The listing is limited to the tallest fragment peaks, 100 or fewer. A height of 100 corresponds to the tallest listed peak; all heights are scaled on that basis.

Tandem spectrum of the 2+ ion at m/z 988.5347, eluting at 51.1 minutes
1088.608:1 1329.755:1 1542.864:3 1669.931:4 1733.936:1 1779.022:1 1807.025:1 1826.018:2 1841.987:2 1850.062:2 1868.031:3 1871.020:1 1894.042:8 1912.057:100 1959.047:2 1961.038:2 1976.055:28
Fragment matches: 1088.608 -> y10, 1329.755 -> y12, 1733.936 -> y15, 1871.020 -> b16, 1669.931 -> y15-64, 1807.025 -> b16-64, 1976.055 -> parent
First choice: LETM[+15.9949]RQLGSLQRLNTLS (90%)
Modifications: oxidation on M4; Bonds covered: 4 of 16; Protein match: Ameloblastin (AMBN, Q9NP70); Residues: 44-60; Taxon: Homo sapiens; Observed mass: 1975.055 Da; Order not fixed by the main ion series: L1-E2, T3-R5, Q6-L7, G8-L16

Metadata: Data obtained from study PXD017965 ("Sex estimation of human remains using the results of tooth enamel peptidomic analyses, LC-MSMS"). Taxonomy: Homo sapiens. Recorded for this sample: material: tooth enamel (archaeological remains). Peptides analyzed as is, no protease digest. Instrument: Q Exactive.